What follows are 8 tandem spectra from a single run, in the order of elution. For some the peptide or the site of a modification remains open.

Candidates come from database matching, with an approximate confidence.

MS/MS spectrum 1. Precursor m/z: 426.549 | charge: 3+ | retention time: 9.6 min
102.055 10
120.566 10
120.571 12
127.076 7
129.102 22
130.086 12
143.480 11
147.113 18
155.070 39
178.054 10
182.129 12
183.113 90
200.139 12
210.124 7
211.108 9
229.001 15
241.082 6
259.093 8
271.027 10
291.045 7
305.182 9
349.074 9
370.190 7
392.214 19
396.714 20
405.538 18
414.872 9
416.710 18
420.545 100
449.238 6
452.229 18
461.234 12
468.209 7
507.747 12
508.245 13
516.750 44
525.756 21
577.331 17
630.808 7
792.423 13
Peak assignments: 147.11 = y1 +K, 305.18 = y3 +SA, 392.21 = y4 +S, 577.33 = y5 +K(cam), 792.42 = y7 +SQ, 396.71 = y7(2+), 461.23 = y8(2+) +E, 525.76 = y9(2+) +E, 129.10 = y1-H2O, 130.09 = y1-NH3, 452.23 = y8-H2O(2+), 516.75 = y9-H2O(2+), 210.12 = b2-H2O, 211.11 = b2-NH3, 468.21 = b4-H2O, 200.14 = a2, 420.55 = precursor-H2O(3+), 241.08 = int. EE-H2O, 259.09 = int. EE, 102.06 = imm E
Putative peptide: QVEESQK(cam)SSAK (0.75)

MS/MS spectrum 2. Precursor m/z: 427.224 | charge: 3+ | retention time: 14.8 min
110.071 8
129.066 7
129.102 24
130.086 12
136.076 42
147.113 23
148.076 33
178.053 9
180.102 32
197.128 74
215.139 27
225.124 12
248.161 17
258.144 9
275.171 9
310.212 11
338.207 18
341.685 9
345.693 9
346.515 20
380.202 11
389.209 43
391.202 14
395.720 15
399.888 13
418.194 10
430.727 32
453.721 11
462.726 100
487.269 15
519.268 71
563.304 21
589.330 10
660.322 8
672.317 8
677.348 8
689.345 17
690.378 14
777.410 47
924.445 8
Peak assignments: 147.11 = y1 +K, 275.17 = y2 +Q, 589.33 = y4 +K(cam)E, 690.38 = y5 +T, 345.69 = y5(2+), 777.41 = y6 +S, 389.21 = y6(2+), 924.45 = y7 +M(ox), 462.73 = y7(2+), 519.27 = y8(2+) +I, 346.52 = y8(3+), 129.10 = y1-H2O, 130.09 = y1-NH3, 258.14 = y2-NH3, 380.20 = y6-H2O(2+), 430.73 = y7-CH4SO(2+), 453.72 = y7-H2O(2+), 487.27 = y8-CH4SO(2+), 225.12 = b2-H2O, 338.21 = b3-H2O, 215.14 = a2
Putative peptide: ELIM(ox)STK(cam)EQK (0.60) or ELIM(ox)STKE(cam)QK (0.15)
Localization is not certain.

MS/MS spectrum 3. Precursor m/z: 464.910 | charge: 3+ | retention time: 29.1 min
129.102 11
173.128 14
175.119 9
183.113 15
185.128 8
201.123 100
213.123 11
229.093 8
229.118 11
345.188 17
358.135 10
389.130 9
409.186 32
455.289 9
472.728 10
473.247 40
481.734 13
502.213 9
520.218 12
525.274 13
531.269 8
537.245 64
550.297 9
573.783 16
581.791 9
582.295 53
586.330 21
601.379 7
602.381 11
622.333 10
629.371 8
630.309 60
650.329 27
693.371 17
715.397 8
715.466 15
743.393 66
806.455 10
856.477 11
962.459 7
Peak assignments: 175.12 = y1 +R, 409.19 = y3 +SM(ox), 537.25 = y4 +Q, 650.33 = y5 +L, 630.31 = b5, 743.39 = b6 +L, 856.48 = b7 +L, 345.19 = y3-CH4SO, 473.25 = y4-CH4SO, 520.22 = y4-NH3, 586.33 = y5-CH4SO, 715.40 = a6, 389.13 = int. SD(cam)E, 502.21 = int. LSD(cam)E
Putative peptide: KLSD(cam)ELLQSM(ox)R (0.35) or KLSDE(cam)LLQSM(ox)R (0.25) or K(cam)LSDELLQSM(ox)R (0.10)
Localization is not certain.

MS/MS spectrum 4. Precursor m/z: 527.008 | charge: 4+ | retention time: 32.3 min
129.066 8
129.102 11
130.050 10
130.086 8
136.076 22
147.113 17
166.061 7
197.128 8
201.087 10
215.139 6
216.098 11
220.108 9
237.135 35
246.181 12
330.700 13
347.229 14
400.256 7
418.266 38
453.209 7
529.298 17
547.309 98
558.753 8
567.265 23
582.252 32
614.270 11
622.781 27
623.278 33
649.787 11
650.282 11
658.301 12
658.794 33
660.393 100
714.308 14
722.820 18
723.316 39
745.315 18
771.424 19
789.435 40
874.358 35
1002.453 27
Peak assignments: 147.11 = y1 +K, 246.18 = y2 +V, 347.23 = y3 +T, 418.27 = y4 +A, 547.31 = y5 +E, 660.39 = y6 +I, 330.70 = y6(2+), 789.44 = y7 +E, 237.14 = b2 +VH, 453.21 = b4 +SE, 582.25 = b5 +E, 745.32 = b6 +Y, 874.36 = b7 +E, 1002.45 = b8 +K, 558.75 = b9(2+) +N, 622.78 = b10(2+) +Q, 658.30 = b11(2+) +A, 722.82 = b12(2+) +E, 129.10 = y1-H2O, 130.09 = y1-NH3, 400.26 = y4-H2O, 529.30 = y5-H2O, 771.42 = y7-H2O, 614.27 = b10-NH3(2+), 649.79 = b11-NH3(2+), 714.31 = b12-NH3(2+), 201.09 = int. AE, 136.08 = imm Y, 623.28 = b10(2+)+i, 723.32 = b12(2+)+i
Putative peptide: VHSEEYEKNQAEIEATVK isolated at M+1 (0.70) or VHSEEYEKNQ(deam)AEIEATVK (0.10) or VHSEEYEKN(deam)QAEIEATVK (0.05)
Source protein: Mitotic chromosome and X-chromosome-associated protein mix-1 (mix-1, Q09591)

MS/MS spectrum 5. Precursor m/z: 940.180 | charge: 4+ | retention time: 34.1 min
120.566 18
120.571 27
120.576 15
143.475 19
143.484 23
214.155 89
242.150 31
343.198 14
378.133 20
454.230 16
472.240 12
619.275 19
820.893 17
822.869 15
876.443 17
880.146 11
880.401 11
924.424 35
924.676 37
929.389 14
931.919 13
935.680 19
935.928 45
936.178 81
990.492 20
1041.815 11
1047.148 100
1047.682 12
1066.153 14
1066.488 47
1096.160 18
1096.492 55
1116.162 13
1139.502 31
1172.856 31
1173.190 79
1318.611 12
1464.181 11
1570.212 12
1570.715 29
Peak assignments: 990.49 = y9, 820.89 = y15(2+), 1318.61 = y24(2+), 1464.18 = y26(2+) +YQ, 1570.21 = y28(2+) +PD, 1047.15 = y28(3+), 1096.16 = y29(3+) +M(ox), 1172.86 = y31(3+) +TE, 242.15 = b2 +(cam)-AL, 343.20 = b3 +T, 472.24 = b4 +E, 619.28 = b5 +M(ox), 454.23 = b4-H2O, 214.16 = a2, 935.68 = precursor-H2O(4+), 935.93 = precursor-NH3(4+), 378.13 = int. TEM(ox), 936.18 = precursor-NH3(4+)+i, 1096.49 = y29(3+)+i, 1173.19 = y31(3+)+i, 1570.72 = y28(2+)+i
Putative peptide: (cam)-ALTEM(ox)PDYQAADERPNNQPTTSTYGTANTENRK (0.40)

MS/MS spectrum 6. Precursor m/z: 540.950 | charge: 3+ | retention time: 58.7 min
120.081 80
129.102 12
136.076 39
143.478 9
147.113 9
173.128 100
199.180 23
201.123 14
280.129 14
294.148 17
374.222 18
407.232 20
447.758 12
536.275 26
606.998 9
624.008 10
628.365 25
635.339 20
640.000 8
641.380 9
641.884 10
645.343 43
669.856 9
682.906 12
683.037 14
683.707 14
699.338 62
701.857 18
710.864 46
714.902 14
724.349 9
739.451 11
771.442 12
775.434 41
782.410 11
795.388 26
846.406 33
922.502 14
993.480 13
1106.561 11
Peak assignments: 147.11 = y1 +K, 294.15 = y2 +M(ox), 407.23 = y3 +I, 536.28 = y4 +E, 699.34 = y5 +Y, 846.41 = y6 +F, 993.48 = y7 +F, 1106.56 = y8 +L, 710.86 = y10(2+) +EK(cam), 201.12 = b2 +SI, 628.37 = b5 +EK(cam)L, 775.43 = b6 +F, 922.50 = b7 +F, 129.10 = y1-H2O, 635.34 = y5-CH4SO, 782.41 = y6-CH4SO, 701.86 = y10-H2O(2+), 173.13 = a2, 120.08 = imm F, 136.08 = imm Y
Putative peptide: SIEK(cam)LFFYEIM(ox)K (0.60) or SIE(cam)KLFFYEIM(ox)K (0.15)
Localization is not certain.

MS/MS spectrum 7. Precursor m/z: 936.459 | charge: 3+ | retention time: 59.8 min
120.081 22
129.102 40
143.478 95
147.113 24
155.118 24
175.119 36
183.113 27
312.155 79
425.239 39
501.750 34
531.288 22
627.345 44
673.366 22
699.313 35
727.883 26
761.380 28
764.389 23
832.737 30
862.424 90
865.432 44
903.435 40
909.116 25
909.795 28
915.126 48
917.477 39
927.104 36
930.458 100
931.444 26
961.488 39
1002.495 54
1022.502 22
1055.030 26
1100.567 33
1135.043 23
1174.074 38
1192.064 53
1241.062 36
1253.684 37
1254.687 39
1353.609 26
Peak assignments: 147.11 = y1 +K, 764.39 = y6, 865.43 = y7 +T, 1002.50 = y8 +H, 501.75 = y8(2+), 727.88 = y12(2+), 1055.03 = y17(2+), 1135.04 = y18(2+) +C(cam), 1192.06 = y19(2+) +N, 832.74 = y20(3+) +L, 183.11 = b2 +(+26)-VG, 312.16 = b3 +E, 425.24 = b4 +L, 699.31 = b6 +NC(cam), 1353.61 = b11, 903.44 = b15(2+), 1022.50 = b17(2+) +HT, 129.10 = y1-H2O, 155.12 = a2, 915.13 = precursor-CH4SO(3+), 930.46 = precursor-H2O(3+), 120.08 = imm F
Putative peptide: (+26)-VGELNC(cam)FEYKSPLEIHTIEDM(ox)IK (0.40)

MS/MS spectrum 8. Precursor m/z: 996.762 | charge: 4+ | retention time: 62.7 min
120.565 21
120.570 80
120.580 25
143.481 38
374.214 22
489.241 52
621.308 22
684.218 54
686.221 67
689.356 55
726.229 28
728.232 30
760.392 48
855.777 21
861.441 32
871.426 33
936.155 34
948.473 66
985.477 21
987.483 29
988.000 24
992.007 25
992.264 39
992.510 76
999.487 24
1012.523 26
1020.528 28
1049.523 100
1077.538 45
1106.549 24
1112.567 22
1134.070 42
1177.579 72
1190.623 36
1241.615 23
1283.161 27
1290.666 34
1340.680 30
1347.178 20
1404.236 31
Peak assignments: 374.21 = y3 +AQR, 489.24 = y4 +D, 689.36 = y6 +SI, 760.39 = y7 +A, 861.44 = y8 +T, 948.47 = y9 +S, 1049.52 = y10 +T, 1177.58 = y11 +Q, 1290.67 = y12 +L, 1340.68 = b13, 992.26 = precursor-H2O(4+), 992.51 = precursor-NH3(4+)
Putative peptide: RSEADALAQLEVGEDVK(cm)GIDIINAQLQTSTASIDAQR (0.30)

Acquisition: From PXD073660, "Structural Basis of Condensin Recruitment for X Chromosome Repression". Source species: Caenorhabditis elegans. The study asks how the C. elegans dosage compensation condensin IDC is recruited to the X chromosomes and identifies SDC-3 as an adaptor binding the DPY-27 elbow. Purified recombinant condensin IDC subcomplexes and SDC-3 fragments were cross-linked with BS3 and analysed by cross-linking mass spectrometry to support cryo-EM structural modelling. Sample conditions: treatment: BS3 cross-linking; dose: 0.5 mM BS3; extract: in-gel trypsin digest of cross-linked bands. Digestion was done with trypsin. The peptides were measured on Orbitrap Ascend.